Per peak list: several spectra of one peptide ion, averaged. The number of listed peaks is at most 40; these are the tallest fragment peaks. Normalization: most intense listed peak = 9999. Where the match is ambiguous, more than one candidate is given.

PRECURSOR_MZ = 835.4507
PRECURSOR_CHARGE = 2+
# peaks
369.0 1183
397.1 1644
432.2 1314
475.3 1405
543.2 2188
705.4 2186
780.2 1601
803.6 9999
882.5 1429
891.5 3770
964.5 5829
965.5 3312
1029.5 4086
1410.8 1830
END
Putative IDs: {"ITAEQVHGLM[Oxidation]SQVIK": "90%"}
Chemical formula: C72H124N20O23S | Monoisotopic mass: 1668.8869 Da | Stretches of unproven order: I1-Q5, V6-H7, G8-L9, M10-V13, I14-K15
Fragment assignments:
891.5,y8
543.2,b5
475.3,b9++
1410.8,b13
397.1,b4-H2O

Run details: This one is from Zea mays. Which fragmentation method? HCD. Low-resolution MS/MS; allow 0.5 m/z on fragment masses.